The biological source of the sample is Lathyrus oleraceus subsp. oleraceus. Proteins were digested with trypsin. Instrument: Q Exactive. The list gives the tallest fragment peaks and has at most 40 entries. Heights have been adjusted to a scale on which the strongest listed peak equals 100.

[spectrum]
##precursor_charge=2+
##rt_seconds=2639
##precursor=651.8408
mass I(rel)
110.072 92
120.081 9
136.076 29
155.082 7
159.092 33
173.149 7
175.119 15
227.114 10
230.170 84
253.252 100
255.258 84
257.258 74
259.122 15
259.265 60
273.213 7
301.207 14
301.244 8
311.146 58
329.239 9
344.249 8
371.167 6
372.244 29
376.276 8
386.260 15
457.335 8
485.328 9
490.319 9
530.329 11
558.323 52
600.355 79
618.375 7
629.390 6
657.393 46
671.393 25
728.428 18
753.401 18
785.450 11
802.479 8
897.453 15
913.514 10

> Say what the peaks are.
110.07 = immonium H; 136.08 = immonium Y; 159.09 = immonium W; 227.11 = y2; 230.17 = intact tag; 273.21 = a1; 301.21 = b1; 344.25 = a2; 372.24 = b2; 530.33 = a3; 558.32 = b3; 657.39 = b4; 728.43 = b5; 785.45 = b6; 913.51 = b7

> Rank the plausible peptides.
(tmt)-AAWVAGQYAH [confident, 99%]